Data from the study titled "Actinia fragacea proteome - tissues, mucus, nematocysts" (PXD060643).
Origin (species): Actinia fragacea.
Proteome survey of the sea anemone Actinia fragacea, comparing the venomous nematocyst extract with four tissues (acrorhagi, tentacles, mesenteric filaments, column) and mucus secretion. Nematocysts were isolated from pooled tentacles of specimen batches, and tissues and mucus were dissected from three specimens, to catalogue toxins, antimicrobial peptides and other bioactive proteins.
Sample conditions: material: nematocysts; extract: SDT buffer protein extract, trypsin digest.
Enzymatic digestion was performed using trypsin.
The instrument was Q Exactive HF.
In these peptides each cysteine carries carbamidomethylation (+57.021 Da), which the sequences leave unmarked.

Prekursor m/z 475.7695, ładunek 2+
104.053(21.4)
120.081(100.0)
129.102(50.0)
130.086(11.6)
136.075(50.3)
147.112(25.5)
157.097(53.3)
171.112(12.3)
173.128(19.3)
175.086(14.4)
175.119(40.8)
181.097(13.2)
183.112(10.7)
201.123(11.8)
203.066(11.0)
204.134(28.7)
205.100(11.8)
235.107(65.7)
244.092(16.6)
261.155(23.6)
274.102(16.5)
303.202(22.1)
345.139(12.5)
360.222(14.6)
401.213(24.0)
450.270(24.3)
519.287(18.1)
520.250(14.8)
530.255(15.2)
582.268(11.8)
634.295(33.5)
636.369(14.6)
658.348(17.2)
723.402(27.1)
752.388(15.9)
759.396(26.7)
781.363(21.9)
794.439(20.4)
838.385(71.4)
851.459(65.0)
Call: VGASSVFVGK
ID confidence: high
Error: +1.2 ppm
Intensity explained: 41%
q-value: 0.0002
Source protein: Uncharacterized protein LOC116293550 (LOC116293550, A0A6P8HW98)
Location: 224-233
Stretches of unproven order: S5-V6
Ion assignments: 147.112: y(1) | 204.134: y(2) | 303.202: y(3) | 450.270: y(4) | 636.369: y(6) | 723.402: y(7) | 794.439: y(8) | 851.459: y(9) | 157.097: b(2) | 130.086: y(1)-NH3 | 129.102: a(2) | 120.081: immonium F
Probable second peptide in the scan: LGFNCVGGK, 2+, precursor 476.24. Ions: 171.112: b(2) | 261.155: y(3) | 360.222: y(4) | 520.250: y(5) | 634.295: y(6) | 781.363: y(7) | 838.385: y(8)